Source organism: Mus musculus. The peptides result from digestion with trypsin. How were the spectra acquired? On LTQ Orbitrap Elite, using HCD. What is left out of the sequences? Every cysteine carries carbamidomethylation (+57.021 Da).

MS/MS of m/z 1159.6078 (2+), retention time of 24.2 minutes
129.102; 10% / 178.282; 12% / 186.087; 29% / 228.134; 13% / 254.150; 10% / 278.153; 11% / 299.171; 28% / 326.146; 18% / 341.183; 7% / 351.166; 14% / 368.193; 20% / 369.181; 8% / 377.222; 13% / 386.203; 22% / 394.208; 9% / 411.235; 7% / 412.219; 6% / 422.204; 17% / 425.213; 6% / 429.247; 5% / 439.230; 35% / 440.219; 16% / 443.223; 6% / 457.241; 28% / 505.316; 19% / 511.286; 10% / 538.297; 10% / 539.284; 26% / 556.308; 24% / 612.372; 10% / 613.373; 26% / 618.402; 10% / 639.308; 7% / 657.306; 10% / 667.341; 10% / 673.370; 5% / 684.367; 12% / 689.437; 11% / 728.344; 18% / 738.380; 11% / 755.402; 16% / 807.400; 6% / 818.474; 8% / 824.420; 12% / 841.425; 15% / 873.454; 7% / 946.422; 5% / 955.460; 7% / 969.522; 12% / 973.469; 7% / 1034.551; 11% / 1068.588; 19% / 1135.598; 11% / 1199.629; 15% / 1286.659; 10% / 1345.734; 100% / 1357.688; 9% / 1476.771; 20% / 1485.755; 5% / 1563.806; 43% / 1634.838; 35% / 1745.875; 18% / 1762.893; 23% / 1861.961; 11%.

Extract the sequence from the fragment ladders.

The 2+ precursor ion, m/z 1159.6078, has neutral mass 2317.201 Da.

y ions read from the C-terminal end; the starting point is water plus a proton (19.018):
y2 278.153: +259.135 = perhaps K + M (order unknown)
y3 377.222: +99.069 = V
y4 505.316: +128.094 = K
y5 618.402: +113.086 = L/I
y6 689.437: +71.035 = A
y7 818.474: +129.037 = E
y9 1034.551: +216.077 = perhaps D + T, or E + S (order unknown)
y10 1135.598: +101.047 = T
y12 1345.734: +210.136 = perhaps L/I + P (order unknown)
y13 1476.771: +131.037 = M
y14 1563.806: +87.035 = S
y15 1634.838: +71.032 = A
y16 1762.893: +128.055 = Q
y17 1861.961: +99.068 = V
Going from the last y ion to the whole peptide (MH+): 456.25 = residues left unassigned

Stepping through the b ions from the N-terminus, beginning from a proton (1.007):
b2 186.087: +185.080 = perhaps A + N, or G + Q (order unknown)
b3 299.171: +113.084 = L/I
b4 386.203: +87.032 = S
b5 457.241: +71.038 = A
b6 556.308: +99.067 = V
b7 684.367: +128.059 = Q
b8 755.402: +71.035 = A
b10 973.469: +218.067 = perhaps A + M(+15.99), or M + S (order unknown)

That gives [185.080 Da]LSAVQASM[210.136 Da]T[216.077 Da]EALKV[259.135 Da]; these steps do not settle the rest. Leu and Ile weigh the same, so both are written L.

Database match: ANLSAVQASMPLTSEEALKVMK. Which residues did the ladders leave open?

- AN: calculated 185.080, observed 185.080
- PL: calculated 210.137, observed 210.136
- SE: calculated 216.075, observed 216.077
- MK: calculated 259.135, observed 259.135
Its calculated mass is 2317.202 Da, and the precursor gives 2317.201.

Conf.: 99%
Peak labels:
278.153	y2
377.222	y3
505.316	y4
618.402	y5
689.437	y6
818.474	y7
1034.551	y9
1135.598	y10
1345.734	y12
673.370	y12^2
1476.771	y13
1563.806	y14
1634.838	y15
1762.893	y16
1861.961	y17
186.087	b2
299.171	b3
386.203	b4
457.241	b5
556.308	b6
684.367	b7
755.402	b8
973.469	b10
129.102	y1-H2O
1745.875	y16-NH3
873.454	y16-NH3^2
368.193	b4-H2O
369.181	b4-NH3
439.230	b5-H2O
440.219	b5-NH3
538.297	b6-H2O
539.284	b6-NH3
667.341	b7-NH3
738.380	b8-NH3
824.420	b9-H2O
955.460	b10-H2O
429.247	a5
228.134	internal NL
657.306	internal PLTSEE